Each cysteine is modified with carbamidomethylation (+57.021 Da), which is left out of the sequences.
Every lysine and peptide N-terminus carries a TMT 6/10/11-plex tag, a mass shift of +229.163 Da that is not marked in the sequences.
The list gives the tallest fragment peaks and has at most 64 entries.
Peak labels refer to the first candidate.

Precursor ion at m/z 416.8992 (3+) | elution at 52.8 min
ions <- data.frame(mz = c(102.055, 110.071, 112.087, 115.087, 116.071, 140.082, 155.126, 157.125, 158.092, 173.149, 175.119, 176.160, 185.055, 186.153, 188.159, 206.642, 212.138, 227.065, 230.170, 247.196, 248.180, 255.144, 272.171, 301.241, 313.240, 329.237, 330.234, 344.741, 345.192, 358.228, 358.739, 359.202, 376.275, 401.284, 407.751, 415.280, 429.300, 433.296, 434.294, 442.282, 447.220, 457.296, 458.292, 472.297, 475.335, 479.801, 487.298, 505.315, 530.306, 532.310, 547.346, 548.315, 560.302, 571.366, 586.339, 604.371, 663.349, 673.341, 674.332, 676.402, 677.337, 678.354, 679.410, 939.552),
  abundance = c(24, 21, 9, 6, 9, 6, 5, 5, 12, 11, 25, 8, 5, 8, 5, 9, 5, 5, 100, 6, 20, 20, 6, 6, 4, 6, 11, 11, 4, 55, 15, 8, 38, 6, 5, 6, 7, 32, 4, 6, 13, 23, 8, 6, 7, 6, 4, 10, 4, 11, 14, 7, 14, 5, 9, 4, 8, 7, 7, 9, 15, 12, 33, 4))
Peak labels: 102.06: E immonium, 230.17: cleaved tag, 330.23: a1, 358.23: b1, 376.28: y1, 429.30: a2, 433.30: y2, 457.30: b2, 586.34: b3, 663.35: y4
Likeliest peptide: QVEDDGK
Posterior probability: 99%
Calculated monoisotopic mass: 1247.6763 Da
Precursor mass error: -0.4 ppm
Share of listed intensity explained: 39%
Bond coverage: 5 of 6
From protein: Polymeric immunoglobulin receptor (PIGR, A0A9L0T780)
Position in protein: 312-318
Neutral mass: 1247.676 Da
Termini: one end was not made by the enzyme

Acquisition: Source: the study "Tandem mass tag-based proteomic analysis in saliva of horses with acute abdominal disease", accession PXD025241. Source species: Equus caballus. The sample: material: saliva; mixed conditions: acute abdominal disease and healthy horses with pooled internal standard. Enzymatic digestion was performed using trypsin. The instrument used was Q Exactive Plus.